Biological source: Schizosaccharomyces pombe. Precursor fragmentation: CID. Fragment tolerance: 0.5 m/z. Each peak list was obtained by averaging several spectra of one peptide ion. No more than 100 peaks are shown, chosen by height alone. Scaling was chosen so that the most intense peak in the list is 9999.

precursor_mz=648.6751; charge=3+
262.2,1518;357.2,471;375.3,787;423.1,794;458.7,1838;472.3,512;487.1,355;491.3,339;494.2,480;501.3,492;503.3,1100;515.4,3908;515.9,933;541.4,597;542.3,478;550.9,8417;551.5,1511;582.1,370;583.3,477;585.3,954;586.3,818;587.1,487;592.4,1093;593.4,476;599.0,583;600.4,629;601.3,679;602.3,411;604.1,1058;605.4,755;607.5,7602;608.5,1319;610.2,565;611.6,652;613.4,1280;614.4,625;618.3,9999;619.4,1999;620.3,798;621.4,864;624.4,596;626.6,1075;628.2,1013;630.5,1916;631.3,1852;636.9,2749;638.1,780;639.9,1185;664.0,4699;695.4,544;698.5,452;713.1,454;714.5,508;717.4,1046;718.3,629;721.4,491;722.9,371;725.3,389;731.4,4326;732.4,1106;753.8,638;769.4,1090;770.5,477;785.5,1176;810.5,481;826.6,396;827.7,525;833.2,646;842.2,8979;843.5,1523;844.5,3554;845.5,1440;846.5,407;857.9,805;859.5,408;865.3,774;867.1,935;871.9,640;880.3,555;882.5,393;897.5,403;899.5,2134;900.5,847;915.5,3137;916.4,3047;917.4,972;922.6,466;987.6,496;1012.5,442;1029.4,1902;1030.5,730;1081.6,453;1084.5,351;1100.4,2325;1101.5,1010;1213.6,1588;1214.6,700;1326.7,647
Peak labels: 262.2 is y2, 357.2 is y3-H2O, 375.3 is y3, 458.7 is b8++ or y8++, 503.3 is y4, 515.4 is b9++, 601.3 is y5-NH3, 604.1 is b5, 607.5 is b11++, 618.3 is y5, 619.4 is y5 M+1, 664.0 is b12++, 717.4 is b6, 718.3 is b6 M+1, 721.4 is b13++, 731.4 is y6, 732.4 is y6 M+1, 785.5 is b14++, 842.2 is b15++, 844.5 is y7, 845.5 is y7 M+1, 857.9 is y15++, 897.5 is y8-H2O, 899.5 is b16++, 915.5 is y8 or y16++, 1012.5 is b9-NH3, 1029.4 is b9, 1030.5 is b9 M+1, 1081.6 is y10-H2O, 1100.4 is b10, 1101.5 is b10 M+1, 1213.6 is b11, 1214.6 is b11 M+1, 1326.7 is b12
Possible peptides: {"NDNM[Oxidation]IIQAIAILDQLDK": "confident"}
PTMs: oxidation on M4 | Elemental formula: C83H142N22O29S | Share of listed intensity explained: 56% | Bonds covered: 11 of 16 | From protein: Nucleolar protein 56 (nop56, O94514) | Protein's organism: Schizosaccharomyces pombe | Residues whose order the peaks leave open: N1-D2, N3-I5, Q7-I9